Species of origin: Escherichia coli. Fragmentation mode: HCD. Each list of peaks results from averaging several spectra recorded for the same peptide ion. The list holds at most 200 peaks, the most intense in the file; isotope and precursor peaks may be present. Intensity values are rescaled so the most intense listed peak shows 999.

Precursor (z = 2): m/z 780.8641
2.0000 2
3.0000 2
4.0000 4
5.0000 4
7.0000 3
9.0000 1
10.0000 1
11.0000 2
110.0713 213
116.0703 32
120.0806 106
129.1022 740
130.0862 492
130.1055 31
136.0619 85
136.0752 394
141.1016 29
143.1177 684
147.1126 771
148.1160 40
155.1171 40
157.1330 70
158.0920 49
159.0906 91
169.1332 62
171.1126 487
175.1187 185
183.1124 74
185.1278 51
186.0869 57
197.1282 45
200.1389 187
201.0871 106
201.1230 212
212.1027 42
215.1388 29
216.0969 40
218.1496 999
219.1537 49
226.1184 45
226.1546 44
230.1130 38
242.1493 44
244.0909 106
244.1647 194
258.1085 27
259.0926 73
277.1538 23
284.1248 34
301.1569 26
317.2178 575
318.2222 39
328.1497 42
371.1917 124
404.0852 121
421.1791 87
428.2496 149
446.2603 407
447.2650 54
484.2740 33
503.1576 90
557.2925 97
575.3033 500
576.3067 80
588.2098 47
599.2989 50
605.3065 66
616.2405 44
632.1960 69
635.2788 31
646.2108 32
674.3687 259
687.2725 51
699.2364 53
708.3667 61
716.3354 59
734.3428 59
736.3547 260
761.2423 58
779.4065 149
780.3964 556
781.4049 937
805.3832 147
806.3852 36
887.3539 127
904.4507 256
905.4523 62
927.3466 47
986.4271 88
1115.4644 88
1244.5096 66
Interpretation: AVEALDHC[+47.9847]VEEVAK
Estimated probability: 99%
Mods: trioxidation on C8
Theoretical neutral mass: 1559.7137 Da
Bond coverage: 11 of 13
Protein: 2,3-bisphosphoglycerate-independent phosphoglycerate mutase (gpmI, P37689)
Protein's organism: Escherichia coli
Residues the ladder does not order: A1-V2, E3-A4
Interpreted peaks:
147.1126	y1
218.1496	y2
317.2178	y3
446.2603	y4
575.3033	y5
674.3687	y6
171.1126	b2
371.1917	b4
484.2740	b5
599.2989	b6
736.3547	b7
887.3539	b8
986.4271	b9
1115.4644	b10
1244.5096	b11
129.1022	y1-H2O
130.0862	y1-NH3
200.1389	y2-H2O
201.1230	y2-NH3
428.2496	y4-H2O
557.2925	y5-H2O
143.1177	a2
708.3667	a7
157.1330	internal AL-CO
185.1278	internal AL
201.0871	internal EA
259.0926	internal EE
404.0852	internal DHC[+47.9847]
503.1576	internal DHC[+47.9847]V
110.0713	H immonium
130.1055	y1-H2O isotope
148.1160	y1 isotope
219.1537	y2 isotope
318.2222	y3 isotope
447.2650	y4 isotope
576.3067	y5 isotope